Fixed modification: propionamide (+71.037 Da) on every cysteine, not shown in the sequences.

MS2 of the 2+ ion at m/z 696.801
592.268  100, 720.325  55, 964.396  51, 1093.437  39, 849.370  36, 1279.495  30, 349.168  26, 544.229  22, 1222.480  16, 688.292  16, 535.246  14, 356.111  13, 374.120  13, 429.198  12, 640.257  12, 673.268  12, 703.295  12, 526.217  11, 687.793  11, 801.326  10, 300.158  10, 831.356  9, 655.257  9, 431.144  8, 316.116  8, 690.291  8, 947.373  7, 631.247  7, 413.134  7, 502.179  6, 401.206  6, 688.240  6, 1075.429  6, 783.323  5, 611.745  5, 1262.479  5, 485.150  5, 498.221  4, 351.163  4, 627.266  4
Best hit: LGEEDEQGWCR (firm)
Monoisotopic mass: 1391.5776 Da
Explained intensity: 94%
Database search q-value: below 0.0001
Protein match: Protein kinase C and casein kinase substrate in neurons protein 1 (PACSIN1, Q9BY11)
Protein's organism: Homo sapiens
Neutral mass: 1391.587 Da
Order not fixed by the main ion series: C10-R11
Interpreted peaks: b3 at 300.158, internal-GEE at 316.116, y2 at 349.168, internal-EED-H2O at 356.111, internal-EED at 374.120, a4 at 401.206, b4 at 429.198, internal-GEED at 431.144, internal-EDEQ at 502.179, b5-H2O at 526.217, y3 at 535.246, b5 at 544.229, y4 at 592.268, y9++ at 611.745, y10-H2O++ at 631.247, y10++ at 640.257, b6-H2O at 655.257, b6 at 673.268, precursor-H2O++ at 687.793, precursor-NH3++ at 688.292, y5-NH3 at 703.295, y5 at 720.325, b7-H2O at 783.323, b7 at 801.326, y6-H2O at 831.356, y6 at 849.370, y7-NH3 at 947.373, y7 at 964.396, y8-H2O at 1075.429, y8 at 1093.437, y9 at 1222.480, y10-NH3 at 1262.479, y10 at 1279.495

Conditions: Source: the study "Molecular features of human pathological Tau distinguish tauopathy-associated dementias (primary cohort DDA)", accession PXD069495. Material from Homo sapiens was analysed. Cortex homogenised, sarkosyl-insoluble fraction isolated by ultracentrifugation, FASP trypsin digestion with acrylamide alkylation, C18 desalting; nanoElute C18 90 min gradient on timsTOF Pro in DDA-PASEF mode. Sample conditions: material: cerebral cortex; clinical group: Alzheimer disease; extract: sarkosyl-insoluble fraction. Digested with trypsin. MS used: timsTOF Pro.